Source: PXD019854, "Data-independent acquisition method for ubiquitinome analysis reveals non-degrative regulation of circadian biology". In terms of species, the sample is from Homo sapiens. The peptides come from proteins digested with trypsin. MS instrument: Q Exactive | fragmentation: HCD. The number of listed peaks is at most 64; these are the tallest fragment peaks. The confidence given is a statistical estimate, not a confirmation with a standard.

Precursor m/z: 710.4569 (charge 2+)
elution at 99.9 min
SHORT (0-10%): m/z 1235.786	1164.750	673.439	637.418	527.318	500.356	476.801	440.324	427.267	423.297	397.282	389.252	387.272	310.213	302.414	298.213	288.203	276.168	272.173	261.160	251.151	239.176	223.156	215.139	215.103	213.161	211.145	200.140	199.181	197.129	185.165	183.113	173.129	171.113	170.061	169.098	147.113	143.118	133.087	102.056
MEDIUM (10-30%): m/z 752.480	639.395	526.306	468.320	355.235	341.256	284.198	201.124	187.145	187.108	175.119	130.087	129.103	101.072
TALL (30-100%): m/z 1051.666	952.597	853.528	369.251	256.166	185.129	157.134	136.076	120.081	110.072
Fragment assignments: 175.119 is y(1) +R; 276.168 is y(2) +T; 389.252 is y(3) +L; 526.306 is y(4) +H; 639.395 is y(5) +L; 752.480 is y(6) +L; 853.528 is y(7) +T; 427.267 is y(7)^2; 952.597 is y(8) +V; 476.801 is y(8)^2; 1051.666 is y(9) +V; 1164.750 is y(10) +L; 1235.786 is y(11) +A; 185.129 is b(2) +AL; 256.166 is b(3) +A; 369.251 is b(4) +L; 468.320 is b(5) +V; 157.134 is a(2); 341.256 is a(4); 440.324 is a(5); 173.129 is int. VT-CO; 183.113 is int. VT-H2O; 185.165 is int. LV-CO; 187.145 is int. TL-CO; 197.129 is int. TL-H2O; 201.124 is int. VT; 213.161 is int. LV; 215.139 is int. TL; 223.156 is int. LH-CO; 251.151 is int. LH; 284.198 is int. ALV; 298.213 is int. LAL; 397.282 is int. LALV; 110.072 is Imm-H
Candidates, best first:
1) ALALVVTLLHLTR (confidence 0.99)
Mods: none | Formula: C66H118N18O16 | Calculated monoisotopic mass: 1418.8973 Da | Error: +1.4 ppm | Share of listed intensity explained: 70% | Cleavages seen: 11 of 12 | From protein: CCN family member 1 (CCN1, O00622) | Species: Homo sapiens